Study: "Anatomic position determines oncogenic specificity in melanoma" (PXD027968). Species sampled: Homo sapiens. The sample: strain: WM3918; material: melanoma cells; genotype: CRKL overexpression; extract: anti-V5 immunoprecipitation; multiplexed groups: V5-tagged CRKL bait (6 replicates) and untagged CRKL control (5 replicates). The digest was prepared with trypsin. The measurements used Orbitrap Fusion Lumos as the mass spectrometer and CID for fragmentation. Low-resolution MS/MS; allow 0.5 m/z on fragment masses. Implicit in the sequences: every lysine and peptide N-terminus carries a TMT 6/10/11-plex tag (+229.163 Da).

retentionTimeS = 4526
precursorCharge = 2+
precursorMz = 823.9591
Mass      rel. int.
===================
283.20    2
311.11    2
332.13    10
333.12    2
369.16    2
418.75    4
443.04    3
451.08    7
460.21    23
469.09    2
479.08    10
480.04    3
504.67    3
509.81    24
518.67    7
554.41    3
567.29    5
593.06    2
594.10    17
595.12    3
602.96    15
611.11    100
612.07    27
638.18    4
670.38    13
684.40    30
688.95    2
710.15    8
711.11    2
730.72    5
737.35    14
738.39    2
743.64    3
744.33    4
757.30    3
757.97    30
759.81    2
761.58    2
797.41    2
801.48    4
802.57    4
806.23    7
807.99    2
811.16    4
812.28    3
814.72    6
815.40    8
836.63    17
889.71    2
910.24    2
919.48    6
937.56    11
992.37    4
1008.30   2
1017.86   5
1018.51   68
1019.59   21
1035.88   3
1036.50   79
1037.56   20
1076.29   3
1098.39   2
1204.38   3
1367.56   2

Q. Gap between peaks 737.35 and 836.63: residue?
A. The two peaks differ by 99.28; this matches valine (V), residue mass 99.07.

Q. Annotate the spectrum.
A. 443.04 (y3) | 460.21 (b7-H2O^2) | 509.81 (b8-H2O^2) | 567.29 (b3) | 594.10 (y5-NH3) | 595.12 (y5-NH3 iso1) | 602.96 (b10^2) | 611.11 (y5) | 612.07 (y5 iso1) | 638.18 (b4) | 684.40 (b11^2) | 710.15 (y6) | 711.11 (y6 iso1) | 737.35 (b5) | 738.39 (b5 iso1) | 757.97 (b12^2) | 811.16 (y7) | 812.28 (y7 iso1) | 836.63 (b6) | 910.24 (y8) | 919.48 (b7-H2O) | 937.56 (b7) | 992.37 (y9-NH3) | 1018.51 (b8-H2O) | 1019.59 (b8-H2O iso1) | 1036.50 (b8) | 1037.56 (b8 iso1) | 1367.56 (b11)

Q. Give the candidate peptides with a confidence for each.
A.
* VTHAVVTVPAYFN	0.99

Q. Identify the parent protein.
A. Endoplasmic reticulum chaperone BiP (HSPA5, P11021), residues 165 to 177.

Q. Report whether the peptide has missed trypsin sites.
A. Missed cleavages: none.

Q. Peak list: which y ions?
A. y3, y5, y6, y7 and y8.

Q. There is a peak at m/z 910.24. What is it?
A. For m/z 910.24, the assignment is y8: the last 8 residues (VTVPAYFN), charge 1+.